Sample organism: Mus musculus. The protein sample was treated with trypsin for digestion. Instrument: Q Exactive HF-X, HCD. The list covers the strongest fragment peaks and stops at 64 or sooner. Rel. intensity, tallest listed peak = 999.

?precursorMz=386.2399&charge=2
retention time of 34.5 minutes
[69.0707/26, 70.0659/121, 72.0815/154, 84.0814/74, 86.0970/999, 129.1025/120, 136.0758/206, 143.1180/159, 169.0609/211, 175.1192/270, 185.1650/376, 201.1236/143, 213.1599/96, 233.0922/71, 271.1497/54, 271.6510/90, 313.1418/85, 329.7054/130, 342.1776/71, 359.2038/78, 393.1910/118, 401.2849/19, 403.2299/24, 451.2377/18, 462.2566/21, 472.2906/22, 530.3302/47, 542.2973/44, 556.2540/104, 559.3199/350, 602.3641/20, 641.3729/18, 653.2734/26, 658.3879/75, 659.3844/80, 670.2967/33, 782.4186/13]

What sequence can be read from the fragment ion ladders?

Precursor neutral mass is 770.465 Da (m/z 386.2399, charge state 2+).

Beginning at water plus a proton (19.018), read the y ions from the C-terminus:
y1 175.1192: +156.1014 = R
y3 359.2038: +184.0846 = tentatively P + S, order unknown
y4 472.2906: +113.0868 = L/I
y5 559.3199: +87.0293 = S
y6 658.3879: +99.0680 = V
Beyond the last y ion, up to the whole peptide (MH+): 113.08 = L/I

Reading, N- to C-terminus: LVSL[gap 184.0846]R (unresolved stretches are given as masses). L stands for leucine or isoleucine, which have the same mass.

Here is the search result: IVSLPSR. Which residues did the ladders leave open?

184.0846 Da is PS, whose residues add up to 184.085.
Its calculated mass is 770.465 Da, and the precursor gives 770.465.

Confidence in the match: 99%
What each peak is: immonium P (70.0659); immonium V (72.0815); immonium L/I (86.0970); y1+ (175.1192); a2+ (185.1650); internal SL (201.1236); b2+ (213.1599); y5-NH3++ (271.6510); y3-NH3+ (342.1776); y3+ (359.2038); y4+ (472.2906); y5-NH3+ (542.2973); y5+ (559.3199); y6+ (658.3879)